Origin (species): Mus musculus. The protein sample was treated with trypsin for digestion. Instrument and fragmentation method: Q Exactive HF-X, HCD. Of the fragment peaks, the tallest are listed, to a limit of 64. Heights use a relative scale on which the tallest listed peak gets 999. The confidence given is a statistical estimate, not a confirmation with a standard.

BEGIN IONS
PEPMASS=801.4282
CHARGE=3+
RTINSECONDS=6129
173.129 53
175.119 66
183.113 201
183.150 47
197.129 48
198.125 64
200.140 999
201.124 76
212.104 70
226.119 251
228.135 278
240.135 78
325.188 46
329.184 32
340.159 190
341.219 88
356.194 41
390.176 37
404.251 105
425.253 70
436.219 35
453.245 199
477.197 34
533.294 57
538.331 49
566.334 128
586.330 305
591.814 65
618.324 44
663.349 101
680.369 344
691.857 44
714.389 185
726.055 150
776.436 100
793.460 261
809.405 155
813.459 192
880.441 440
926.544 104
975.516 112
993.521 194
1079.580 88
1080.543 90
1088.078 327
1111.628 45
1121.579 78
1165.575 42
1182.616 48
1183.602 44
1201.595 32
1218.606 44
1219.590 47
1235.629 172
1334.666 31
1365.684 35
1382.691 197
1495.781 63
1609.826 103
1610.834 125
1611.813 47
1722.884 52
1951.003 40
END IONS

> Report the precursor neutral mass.
2401.263 Da, from (m/z − 1.00728) × 3.

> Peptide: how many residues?
Its length is 20 residues.

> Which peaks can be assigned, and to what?
404.251,y3
533.294,y4
809.405,y6
880.441,y7
993.521,y8
1121.579,y9
1235.629,y10
618.324,y10²⁺
1382.691,y11
691.857,y11²⁺
1495.781,y12
1609.826,y13
975.516,y16²⁺
1088.078,y18²⁺
228.135,b2
325.188,b3
453.245,b4
680.369,b6
793.460,b7
1218.606,y10-NH3
1365.684,y11-NH3
436.219,b4-NH3
663.349,b6-NH3
776.436,b7-NH3
200.140,a2
425.253,a4
198.125,internal PQ-CO
226.119,internal PQ
340.159,internal PQN
341.219,internal NLL
356.194,internal QNL
390.176,internal FNQ
477.197,internal AEFE
566.334,internal PQNLL
1610.834,y13 13C

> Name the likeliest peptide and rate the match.
NLPQNLLNIFNQIAEFEKEK (0.98)

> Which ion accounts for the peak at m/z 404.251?
Peak m/z 404.251 -> y3: the last 3 residues (KEK), charge 1+.